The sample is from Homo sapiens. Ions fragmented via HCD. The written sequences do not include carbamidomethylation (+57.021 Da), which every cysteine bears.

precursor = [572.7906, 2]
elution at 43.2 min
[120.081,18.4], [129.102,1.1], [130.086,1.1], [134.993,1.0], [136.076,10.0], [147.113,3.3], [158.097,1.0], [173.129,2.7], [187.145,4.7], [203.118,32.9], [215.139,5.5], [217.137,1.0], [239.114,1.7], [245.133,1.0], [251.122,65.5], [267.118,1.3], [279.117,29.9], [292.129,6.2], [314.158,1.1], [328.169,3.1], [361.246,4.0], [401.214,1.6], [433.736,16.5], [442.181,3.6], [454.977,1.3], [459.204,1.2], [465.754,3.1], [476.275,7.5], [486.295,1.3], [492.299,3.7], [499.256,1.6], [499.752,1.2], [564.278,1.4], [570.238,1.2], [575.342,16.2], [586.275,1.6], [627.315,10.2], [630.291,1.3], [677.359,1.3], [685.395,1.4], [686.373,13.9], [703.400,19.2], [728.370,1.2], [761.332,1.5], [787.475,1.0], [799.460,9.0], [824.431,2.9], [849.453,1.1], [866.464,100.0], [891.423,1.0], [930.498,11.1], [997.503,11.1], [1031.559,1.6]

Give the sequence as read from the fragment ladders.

Precursor (2+) at m/z 572.7906: neutral mass 1143.567 Da.

Start at 19.018 (water plus a proton) and follow the y series from the C-terminus:
y1 147.113: +128.095 = K
y3 361.246: +214.133 = a gap (could be L/I + T, in either order)
y4 476.275: +115.029 = D
y5 575.342: +99.067 = V
y6 703.400: +128.058 = Q
y7 866.464: +163.064 = Y
y8 997.503: +131.039 = M
Remainder from the last y ion to MH+: 147.07 = F

Take a proton (1.007) as the start and read the b series from the N-terminus:
b2 279.117: +278.110 = a gap (could be D + Y, or F + M, in either order)
b3 442.181: +163.064 = Y
b4 570.238: +128.057 = Q

Together the steps give FMYQVD[gap 214.133]K, with each open stretch written as its mass.

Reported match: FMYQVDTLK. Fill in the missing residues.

214.133 Da is TL, whose residues add up to 214.132.
Calculated mass 1143.563 Da; observed 1143.567 Da.

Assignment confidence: confident
Peaks accounted for:
mz,ion
120.081,imm(F)
129.102,y1-H2O+
130.086,y1-NH3+
136.076,imm(Y)
147.113,y1+
187.145,int. TL-CO
215.139,int. TL
251.122,a2+
279.117,b2+
292.129,int. YQ
361.246,y3+
433.736,y7++
442.181,b3+
476.275,y4+
499.256,y8++
564.278,prec-NH3++
570.238,b4+
575.342,y5+
685.395,y6-H2O+
686.373,y6-NH3+
703.400,y6+
866.464,y7+
997.503,y8+